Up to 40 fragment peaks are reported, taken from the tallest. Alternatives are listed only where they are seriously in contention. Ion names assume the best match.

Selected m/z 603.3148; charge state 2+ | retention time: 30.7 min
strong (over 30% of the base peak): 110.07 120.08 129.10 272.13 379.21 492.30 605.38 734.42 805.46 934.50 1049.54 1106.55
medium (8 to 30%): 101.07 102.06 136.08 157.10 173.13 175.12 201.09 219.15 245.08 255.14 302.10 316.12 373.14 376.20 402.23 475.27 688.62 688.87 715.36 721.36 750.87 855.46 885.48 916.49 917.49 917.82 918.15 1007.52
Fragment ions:
1106.55: y10
734.42: y6
805.46: y7
605.38: y5
120.08: imm. F
492.30: y4
379.21: y3
129.10: a2
1049.54: y9
272.13: b3
934.50: y8
157.10: b2
245.08: internal-DE
475.27: y4-NH3
302.10: internal-GDE
201.09: internal-EA
102.06: imm. E
373.14: internal-GDEA
316.12: internal-DEA
916.49: y8-H2O
Possible peptides:
1. VGDEAELLGRF (0.99)
Precursor mass error: +5.2 ppm
Bonds covered: 8 of 10
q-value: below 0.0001
Taxon: Acididesulfobacillus acetoxydans
Observed mass: 1204.615 Da

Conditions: In terms of species, the sample is from Acididesulfobacillus acetoxydans. Sample details: strain: DSM 29876; material: cells; medium: anoxic basal medium with glycerol and yeast extract; time: mid-exponential phase; treatment: sulfate as electron acceptor (20 mM sulfate). Proteins were subjected to digestion with trypsin. Instrument: Orbitrap Exploris 480 (fragmentation by HCD).